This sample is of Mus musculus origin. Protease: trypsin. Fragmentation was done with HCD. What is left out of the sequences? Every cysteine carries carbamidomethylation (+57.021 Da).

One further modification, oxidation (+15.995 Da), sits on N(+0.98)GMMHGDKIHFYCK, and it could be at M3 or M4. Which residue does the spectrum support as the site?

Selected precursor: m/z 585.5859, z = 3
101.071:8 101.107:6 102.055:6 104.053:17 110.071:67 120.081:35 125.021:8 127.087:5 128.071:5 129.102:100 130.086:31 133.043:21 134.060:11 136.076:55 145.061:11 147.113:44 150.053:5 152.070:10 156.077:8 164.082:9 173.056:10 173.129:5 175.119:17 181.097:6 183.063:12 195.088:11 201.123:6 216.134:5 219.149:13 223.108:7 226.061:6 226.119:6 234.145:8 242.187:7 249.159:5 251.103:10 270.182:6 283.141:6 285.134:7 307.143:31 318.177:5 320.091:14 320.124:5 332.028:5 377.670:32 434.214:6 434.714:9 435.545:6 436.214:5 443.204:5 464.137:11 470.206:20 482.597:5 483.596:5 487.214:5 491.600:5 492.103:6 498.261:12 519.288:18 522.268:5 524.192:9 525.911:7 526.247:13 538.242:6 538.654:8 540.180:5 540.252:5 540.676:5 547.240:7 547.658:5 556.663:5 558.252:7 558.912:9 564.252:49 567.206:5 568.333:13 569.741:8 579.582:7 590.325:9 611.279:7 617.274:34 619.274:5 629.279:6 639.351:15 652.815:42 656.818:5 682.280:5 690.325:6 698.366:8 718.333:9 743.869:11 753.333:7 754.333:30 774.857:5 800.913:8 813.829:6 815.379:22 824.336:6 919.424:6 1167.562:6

So it is M3: N(+0.98)GM(+15.99)MHGDKIHFYCK. b3 at 320.091 and y11²⁺ at 718.333 can be matched with the modification on M3, but not with it on M4.

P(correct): 98%
Fragment annotation: 129.102 -> y1-H2O | 110.071 -> imm. H | 136.076 -> imm. Y | 564.252 -> precursor-CH4SO³⁺ | 147.113 -> y1 | 652.815 -> y10²⁺ | 120.081 -> imm. F | 617.274 -> y4 | 377.670 -> y5²⁺ | 130.086 -> y1-NH3 | 307.143 -> y2 | 754.333 -> y5 | 133.043 -> imm. C(cam) | 470.206 -> y3 | 104.053 -> imm. M | 320.091 -> b3 | 498.261 -> y7²⁺ | 195.088 -> internal-HG | 145.061 -> a2 | 173.056 -> b2 | 524.192 -> b5-CH4SO | 718.333 -> y11²⁺ | 569.741 -> b10²⁺ | 547.240 -> y13³⁺ | 242.187 -> internal-KI | 579.582 -> precursor-H2O³⁺ | 285.134 -> internal-HF | 101.107 -> imm. K | 824.336 -> b8-CH4SO | 1167.562 -> y9 | 434.214 -> y6²⁺